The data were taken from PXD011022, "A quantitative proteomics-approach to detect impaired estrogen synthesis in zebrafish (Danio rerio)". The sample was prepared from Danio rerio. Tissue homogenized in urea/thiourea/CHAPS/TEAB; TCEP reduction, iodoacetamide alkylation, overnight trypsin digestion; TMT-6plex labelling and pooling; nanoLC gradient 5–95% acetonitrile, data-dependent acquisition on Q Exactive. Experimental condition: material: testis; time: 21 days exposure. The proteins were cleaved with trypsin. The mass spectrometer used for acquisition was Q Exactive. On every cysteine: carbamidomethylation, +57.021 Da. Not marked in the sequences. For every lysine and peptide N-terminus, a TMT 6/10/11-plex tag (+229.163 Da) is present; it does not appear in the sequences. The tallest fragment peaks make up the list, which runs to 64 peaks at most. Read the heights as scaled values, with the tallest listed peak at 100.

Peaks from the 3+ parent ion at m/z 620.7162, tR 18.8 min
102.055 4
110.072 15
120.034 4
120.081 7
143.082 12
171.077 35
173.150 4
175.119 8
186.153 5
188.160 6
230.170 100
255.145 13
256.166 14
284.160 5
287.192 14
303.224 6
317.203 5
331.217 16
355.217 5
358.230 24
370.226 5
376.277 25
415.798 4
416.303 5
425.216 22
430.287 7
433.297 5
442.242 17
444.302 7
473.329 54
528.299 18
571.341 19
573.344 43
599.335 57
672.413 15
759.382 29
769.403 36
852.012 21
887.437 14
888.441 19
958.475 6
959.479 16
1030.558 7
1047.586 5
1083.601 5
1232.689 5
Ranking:
  TLEVTQEKPK (confidence 99%)
Calculated mass: 1859.1336 Da
Explained intensity: 37%
Bonds covered: 7 of 9
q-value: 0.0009
Protein: Ras-related protein Rab-36 (rab36, A0PJQ5)
Measured neutral mass: 1859.127 Da
Order taken from the database: T5-E7
Peak identities: 102.055 E immonium; 230.170 whole tag; 303.224 a1; 331.217 b1; 376.277 y1; 415.798 y3^2; 416.303 a2; 444.302 b2; 473.329 y2; 573.344 b3; 672.413 b4; 1030.558 b7